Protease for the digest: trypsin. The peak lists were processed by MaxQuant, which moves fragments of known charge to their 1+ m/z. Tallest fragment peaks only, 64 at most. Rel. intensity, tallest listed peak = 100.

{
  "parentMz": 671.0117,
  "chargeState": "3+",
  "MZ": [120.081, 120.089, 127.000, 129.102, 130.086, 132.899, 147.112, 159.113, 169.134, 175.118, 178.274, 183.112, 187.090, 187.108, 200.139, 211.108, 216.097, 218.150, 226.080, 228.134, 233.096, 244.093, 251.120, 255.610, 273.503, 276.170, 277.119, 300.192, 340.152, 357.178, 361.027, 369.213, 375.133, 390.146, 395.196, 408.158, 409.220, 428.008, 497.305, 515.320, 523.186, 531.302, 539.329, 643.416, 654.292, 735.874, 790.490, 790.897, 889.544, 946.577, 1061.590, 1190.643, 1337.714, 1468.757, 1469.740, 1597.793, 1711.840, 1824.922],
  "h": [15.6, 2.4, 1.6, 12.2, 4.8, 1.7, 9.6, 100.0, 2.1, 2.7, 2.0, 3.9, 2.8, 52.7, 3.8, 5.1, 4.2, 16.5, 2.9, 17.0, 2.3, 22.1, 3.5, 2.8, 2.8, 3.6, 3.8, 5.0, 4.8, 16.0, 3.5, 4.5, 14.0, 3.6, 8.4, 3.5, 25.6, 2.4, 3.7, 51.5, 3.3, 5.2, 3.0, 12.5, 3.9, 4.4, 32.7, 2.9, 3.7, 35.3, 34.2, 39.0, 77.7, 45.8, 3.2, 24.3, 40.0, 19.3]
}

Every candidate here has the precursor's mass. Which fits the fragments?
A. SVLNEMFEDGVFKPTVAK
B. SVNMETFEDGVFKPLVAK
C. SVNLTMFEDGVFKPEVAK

A, sequence SVLNEMFEDGVFKPTVAK.

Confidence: 99%
Fragment assignments:
- 120.081: F immonium
- 129.102: y1-H2O
- 130.086: y1-NH3
- 147.112: y1
- 159.113: y3++
- 187.108: b2
- 200.139: y2-H2O
- 216.097: internal-NE-CO
- 218.150: y2
- 228.134: internal-LN
- 244.093: internal-NE
- 276.170: internal-FK
- 277.119: internal-FE
- 300.192: b3
- 357.178: internal-LNE
- 369.213: internal-PTVA
- 375.133: internal-NEM
- 390.146: internal-EMF-H2O
- 408.158: internal-EMF
- 497.305: y5-H2O
- 515.320: y5
- 523.186: internal-MFED
- 531.302: y10++
- 643.416: y6
- 790.490: y7
- 889.544: y8
- 946.577: y9
- 1190.643: y11
- 1337.714: y12
- 1468.757: y13
- 1597.793: y14
- 1711.840: y15
- 1824.922: y16